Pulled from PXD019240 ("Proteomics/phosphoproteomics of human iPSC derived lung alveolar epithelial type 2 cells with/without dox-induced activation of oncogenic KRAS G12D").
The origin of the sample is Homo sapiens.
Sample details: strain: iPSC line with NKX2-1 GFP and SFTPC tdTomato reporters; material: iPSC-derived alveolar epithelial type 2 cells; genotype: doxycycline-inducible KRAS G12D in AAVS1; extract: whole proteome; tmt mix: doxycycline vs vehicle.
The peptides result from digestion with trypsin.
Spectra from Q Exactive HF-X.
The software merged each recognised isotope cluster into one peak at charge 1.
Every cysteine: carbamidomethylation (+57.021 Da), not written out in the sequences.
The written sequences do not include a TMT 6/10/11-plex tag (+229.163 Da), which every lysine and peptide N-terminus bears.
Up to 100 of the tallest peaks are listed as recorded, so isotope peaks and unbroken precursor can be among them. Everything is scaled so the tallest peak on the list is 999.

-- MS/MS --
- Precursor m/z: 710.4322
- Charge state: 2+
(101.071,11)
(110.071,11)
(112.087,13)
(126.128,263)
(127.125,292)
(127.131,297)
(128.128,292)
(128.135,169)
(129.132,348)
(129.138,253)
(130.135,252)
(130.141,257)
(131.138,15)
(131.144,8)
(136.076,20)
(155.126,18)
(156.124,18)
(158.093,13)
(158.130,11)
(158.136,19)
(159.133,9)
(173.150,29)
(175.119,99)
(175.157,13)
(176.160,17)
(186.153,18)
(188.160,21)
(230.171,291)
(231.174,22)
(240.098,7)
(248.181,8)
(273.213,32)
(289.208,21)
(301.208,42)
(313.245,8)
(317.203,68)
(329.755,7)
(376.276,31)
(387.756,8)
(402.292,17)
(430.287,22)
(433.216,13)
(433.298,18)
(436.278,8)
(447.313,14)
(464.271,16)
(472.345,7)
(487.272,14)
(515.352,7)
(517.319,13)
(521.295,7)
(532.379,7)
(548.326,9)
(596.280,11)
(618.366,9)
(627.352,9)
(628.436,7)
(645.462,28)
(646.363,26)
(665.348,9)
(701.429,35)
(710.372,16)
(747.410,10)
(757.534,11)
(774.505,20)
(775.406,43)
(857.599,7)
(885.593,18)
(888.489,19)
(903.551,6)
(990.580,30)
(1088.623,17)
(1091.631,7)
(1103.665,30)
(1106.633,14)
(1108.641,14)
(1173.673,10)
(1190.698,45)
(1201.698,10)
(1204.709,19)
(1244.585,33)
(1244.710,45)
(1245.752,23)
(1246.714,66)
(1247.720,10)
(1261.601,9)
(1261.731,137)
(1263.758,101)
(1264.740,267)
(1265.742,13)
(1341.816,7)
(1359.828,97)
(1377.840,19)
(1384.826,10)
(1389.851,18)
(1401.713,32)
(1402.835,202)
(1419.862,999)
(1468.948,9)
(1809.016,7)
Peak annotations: [(112.087, "imm(R-NH3)"), (126.128, "tag reporter"), (127.125, "tag reporter"), (127.131, "tag reporter"), (128.128, "tag reporter"), (128.135, "tag reporter"), (129.132, "tag reporter"), (129.138, "tag reporter"), (130.135, "tag reporter"), (130.141, "tag reporter"), (131.138, "tag reporter"), (131.144, "tag reporter"), (158.093, "y1-NH3"), (175.119, "y1"), (230.171, "cleaved tag"), (231.174, "cleaved tag M+1"), (289.208, "a1"), (317.203, "b1"), (387.756, "y4 2+"), (402.292, "a2"), (430.287, "b2"), (515.352, "y2-NH3"), (517.319, "b3"), (532.379, "y2"), (618.366, "a4"), (628.436, "y3-NH3"), (645.462, "y3"), (646.363, "b4"), (701.429, "precursor-H2O 2+"), (747.410, "a5"), (774.505, "y4"), (775.406, "b5"), (888.489, "b6"), (903.551, "y5"), (990.580, "y6"), (1103.665, "y7"), (1245.752, "b7"), (1419.862, "precursor")]
Ranked matches:
#1 SLSEEIKR (prob. 0.99)
Formula: C56[13C]8H112N14[15N]2O19; Intensity explained: 71%; Protein: Desmoplakin (DSP, P15924); Species: Homo sapiens; Precursor neutral mass: 1418.850 Da; Residues whose order the peaks leave open: none